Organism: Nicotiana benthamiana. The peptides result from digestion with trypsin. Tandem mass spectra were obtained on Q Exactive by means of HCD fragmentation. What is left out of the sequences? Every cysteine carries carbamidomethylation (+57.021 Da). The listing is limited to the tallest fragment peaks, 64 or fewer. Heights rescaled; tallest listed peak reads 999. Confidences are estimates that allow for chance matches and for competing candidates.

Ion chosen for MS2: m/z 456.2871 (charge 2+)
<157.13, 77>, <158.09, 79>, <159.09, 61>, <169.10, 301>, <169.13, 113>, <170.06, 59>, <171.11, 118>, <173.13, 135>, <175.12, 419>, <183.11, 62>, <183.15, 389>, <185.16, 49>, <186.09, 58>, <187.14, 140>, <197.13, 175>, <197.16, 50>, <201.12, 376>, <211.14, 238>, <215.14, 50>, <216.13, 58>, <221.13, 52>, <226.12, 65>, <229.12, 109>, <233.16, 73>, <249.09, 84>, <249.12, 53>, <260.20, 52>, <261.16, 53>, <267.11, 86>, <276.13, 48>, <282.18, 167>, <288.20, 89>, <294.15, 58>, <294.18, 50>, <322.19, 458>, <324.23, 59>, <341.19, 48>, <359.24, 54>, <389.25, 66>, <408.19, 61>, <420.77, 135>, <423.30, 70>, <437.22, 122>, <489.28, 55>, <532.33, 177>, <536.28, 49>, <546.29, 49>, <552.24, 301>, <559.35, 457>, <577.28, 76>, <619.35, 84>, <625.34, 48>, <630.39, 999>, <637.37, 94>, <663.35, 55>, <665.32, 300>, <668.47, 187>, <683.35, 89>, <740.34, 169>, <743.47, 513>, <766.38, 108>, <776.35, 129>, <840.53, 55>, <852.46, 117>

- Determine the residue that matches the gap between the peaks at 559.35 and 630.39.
  Observed difference: 71.04. Matching residue: alanine (A). Residue mass: 71.04.

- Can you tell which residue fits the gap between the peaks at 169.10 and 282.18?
  Observed 113.08, residue mass 113.08, matched to leucine or isoleucine (L/I).

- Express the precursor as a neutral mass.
  It comes to 910.560 Da, via (m/z − 1.00728) × 2.

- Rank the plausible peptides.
  APIAGILTR, firm, 99%

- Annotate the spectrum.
  y1 (175.12); y3 (389.25); y5 (559.35); y6 (630.39); y7 (743.47); y8 (840.53); y8^2 (420.77); b2 (169.10); b3 (282.18); y1-NH3 (158.09)

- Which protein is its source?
  Chloride channel protein (LOC104219537, A0A1U7VKK4, Nicotiana sylvestris), residues 748 to 756 (other genes whose proteins hold it: 1).

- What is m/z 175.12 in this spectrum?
  The ion y1 gives the peak at m/z 175.12; it corresponds to the last residue (R), charge 1+.

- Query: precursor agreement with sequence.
  The theoretical m/z is 456.2873, which gives an error of -0.4 ppm.